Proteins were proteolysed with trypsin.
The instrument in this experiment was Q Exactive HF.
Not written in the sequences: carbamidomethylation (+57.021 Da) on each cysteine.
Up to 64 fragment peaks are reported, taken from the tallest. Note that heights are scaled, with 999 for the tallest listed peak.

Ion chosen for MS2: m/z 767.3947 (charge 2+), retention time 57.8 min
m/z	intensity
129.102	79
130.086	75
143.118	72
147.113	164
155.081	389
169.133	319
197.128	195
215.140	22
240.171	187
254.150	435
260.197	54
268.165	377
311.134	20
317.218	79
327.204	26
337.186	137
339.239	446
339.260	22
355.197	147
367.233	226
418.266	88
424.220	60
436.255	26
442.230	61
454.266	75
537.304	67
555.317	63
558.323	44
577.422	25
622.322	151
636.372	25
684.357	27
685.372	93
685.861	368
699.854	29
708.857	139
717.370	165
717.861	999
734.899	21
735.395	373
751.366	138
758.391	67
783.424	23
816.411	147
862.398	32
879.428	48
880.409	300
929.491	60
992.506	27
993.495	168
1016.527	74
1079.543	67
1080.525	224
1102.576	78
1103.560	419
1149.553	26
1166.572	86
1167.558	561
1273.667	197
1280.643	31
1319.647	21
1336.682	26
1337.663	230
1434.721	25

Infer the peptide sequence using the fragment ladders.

The precursor ion at m/z 767.3947 carries charge 2+, so its neutral mass is 1532.775 Da.

Take water plus a proton (19.018) as the start and read the y series from the C-terminus:
y1 147.113: +128.095 = K
y2 260.197: +113.084 = L/I
y3 317.218: +57.021 = G
y4 418.266: +101.048 = T
y6 622.322: +204.056 = a gap, perhaps G + M(+15.99)
y7 751.366: +129.044 = maybe E
y8 880.409: +129.043 = E
y9 993.495: +113.086 = L/I
y10 1080.525: +87.030 = S
y11 1167.558: +87.033 = S
y12 1280.643: +113.085 = L/I
y13 1337.663: +57.020 = G
y14 1434.721: +97.058 = P
Whole peptide (MH+) minus the last y ion: 99.06 = V

The b series goes from the N-terminus, and its starting value is a proton (1.007):
b2 197.128: +196.121 = a gap, perhaps P + V
b3 254.150: +57.022 = G
b4 367.233: +113.083 = L/I
b5 454.266: +87.033 = S
b? 783.424: +329.158 = an unassigned stretch

Putting the steps together: VPGLSSLE(129.044 Da)(204.056 Da)TGLK. This is not a full sequence. L is written for L/I.

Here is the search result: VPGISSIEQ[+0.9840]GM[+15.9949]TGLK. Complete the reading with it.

The gap of 129.044 is Q[+0.9840], calculated 129.043.
The gap of 204.056 is GM[+15.9949], calculated 204.057.
Total: 1532.776 Da calculated, 1532.775 Da from the precursor.

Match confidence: very high
Peak assignments: 717.861 (y14++); 1167.558 (y11); 339.239 (a4); 254.150 (b3); 1103.560 (y11-CH4SO); 155.081 (int PG); 268.165 (int PGI); 735.395 (precursor-CH4SO++); 685.861 (y14-CH4SO++); 169.133 (a2); 880.409 (y8); 1337.663 (y13); 367.233 (b4); 1080.525 (y10); 1273.667 (y13-CH4SO); 197.128 (b2); 993.495 (y9); 147.113 (y1); 622.322 (y6); 816.411 (y8-CH4SO); 355.197 (int PGIS); 708.857 (y14-H2O++); 751.366 (y7); 418.266 (y4); 317.218 (y3); 129.102 (y1-H2O); 454.266 (b5); 130.086 (y1-NH3); 1016.527 (y10-CH4SO); 758.391 (precursor-H2O++); 555.317 (int PGISSI); 442.230 (int PGISS); 929.491 (y9-CH4SO); 260.197 (y2); 558.323 (y6-CH4SO); 862.398 (y8-H2O); 1280.643 (y12); 1149.553 (y11-H2O); 436.255 (b5-H2O); 636.372 (b7-H2O); 1434.721 (y14); 783.424 (b8); 1319.647 (y13-H2O)